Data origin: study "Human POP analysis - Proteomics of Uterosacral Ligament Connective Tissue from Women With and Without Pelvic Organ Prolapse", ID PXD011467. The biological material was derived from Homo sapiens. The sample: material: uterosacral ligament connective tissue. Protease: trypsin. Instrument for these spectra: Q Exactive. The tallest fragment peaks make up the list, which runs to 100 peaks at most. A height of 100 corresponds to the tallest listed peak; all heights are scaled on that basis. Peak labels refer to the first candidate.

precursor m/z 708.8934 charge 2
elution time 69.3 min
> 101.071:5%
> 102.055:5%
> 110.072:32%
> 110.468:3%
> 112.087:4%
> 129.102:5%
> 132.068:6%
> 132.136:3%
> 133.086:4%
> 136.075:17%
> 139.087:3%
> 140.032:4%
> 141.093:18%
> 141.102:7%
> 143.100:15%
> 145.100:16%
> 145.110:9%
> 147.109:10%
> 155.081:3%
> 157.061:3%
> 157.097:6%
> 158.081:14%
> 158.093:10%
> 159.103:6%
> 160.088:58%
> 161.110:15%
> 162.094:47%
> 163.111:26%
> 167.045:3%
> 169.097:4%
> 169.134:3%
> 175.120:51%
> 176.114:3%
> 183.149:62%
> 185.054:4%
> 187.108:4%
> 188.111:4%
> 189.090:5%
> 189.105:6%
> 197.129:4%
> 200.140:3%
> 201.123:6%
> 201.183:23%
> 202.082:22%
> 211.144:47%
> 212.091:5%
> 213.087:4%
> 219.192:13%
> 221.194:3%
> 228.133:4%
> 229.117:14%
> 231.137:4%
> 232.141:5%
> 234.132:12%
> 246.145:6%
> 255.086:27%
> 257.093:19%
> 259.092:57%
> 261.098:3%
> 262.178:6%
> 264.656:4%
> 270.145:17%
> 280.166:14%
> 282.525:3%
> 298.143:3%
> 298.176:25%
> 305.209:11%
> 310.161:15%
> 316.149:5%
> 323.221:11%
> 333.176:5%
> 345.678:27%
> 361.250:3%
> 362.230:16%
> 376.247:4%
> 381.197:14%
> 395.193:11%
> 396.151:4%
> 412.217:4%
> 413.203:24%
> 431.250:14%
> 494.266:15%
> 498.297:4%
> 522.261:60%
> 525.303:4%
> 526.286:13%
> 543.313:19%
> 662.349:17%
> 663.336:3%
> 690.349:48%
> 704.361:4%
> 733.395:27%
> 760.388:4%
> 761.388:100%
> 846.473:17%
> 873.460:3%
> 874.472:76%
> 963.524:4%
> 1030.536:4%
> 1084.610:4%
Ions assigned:
y2	246.145
y3	333.176
y5	543.313
b1	362.230
b2	522.261
b4	690.349
b5	761.388
b6	874.472
b8	1084.610
y2-H2O	228.133
y2-NH3	229.117
y3-NH3	316.149
y5-H2O	525.303
y5-NH3	526.286
a2	494.266
a5	733.395
a6	846.473
PLS-H2O internal	280.166
PLS internal	298.176
PLSN internal	412.217
whole tag	305.209
Suggested sequence: (+304.21)-GC(+57.02)PAALPLSNL, probability 0.99
Mods: an iTRAQ 8-plex tag on the N-terminus and carbamidomethylation on C2 | Elemental formula: C55[13C]7H105N16[15N]O18S | Precursor mass error: -1.9 ppm | Matched intensity: 34% | Backbone bonds with an ion: 7 of 10 | Protein: Transforming growth factor-beta-induced protein ig-h3 (TGFBI, Q15582) | Position in protein: 96-106 | Species: Homo sapiens | Precursor neutral mass: 1415.772 Da | Specificity: one end was not made by the enzyme